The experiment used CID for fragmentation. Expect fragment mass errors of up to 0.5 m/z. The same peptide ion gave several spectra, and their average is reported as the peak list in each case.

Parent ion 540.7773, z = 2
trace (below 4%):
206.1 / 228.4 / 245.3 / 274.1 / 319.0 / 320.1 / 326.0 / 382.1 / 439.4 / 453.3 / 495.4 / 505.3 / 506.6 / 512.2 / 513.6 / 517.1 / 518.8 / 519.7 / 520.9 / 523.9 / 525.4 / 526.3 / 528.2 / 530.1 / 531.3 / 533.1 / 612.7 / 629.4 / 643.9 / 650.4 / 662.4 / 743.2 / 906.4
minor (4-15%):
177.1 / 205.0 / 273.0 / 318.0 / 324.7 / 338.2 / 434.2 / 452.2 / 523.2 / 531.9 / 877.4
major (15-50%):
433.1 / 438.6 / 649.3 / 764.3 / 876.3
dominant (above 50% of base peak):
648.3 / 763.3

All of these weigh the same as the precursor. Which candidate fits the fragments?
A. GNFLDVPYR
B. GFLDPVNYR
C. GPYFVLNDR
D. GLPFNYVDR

(B)

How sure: near certain, 99%
Fragment annotation: 177.1 a2+, 205.0 b2+, 318.0 b3+, 324.7 y5++, 338.2 y2+, 433.1 b4+, 438.6 y7++, 452.2 y3+, 453.3 y3+ iso1, 530.1 b5+, 531.9 p-H2O++, 629.4 b6+, 648.3 y5+, 649.3 y5+ iso1, 743.2 b7+, 763.3 y6+, 764.3 y6+ iso1, 876.3 y7+, 877.4 y7+ iso1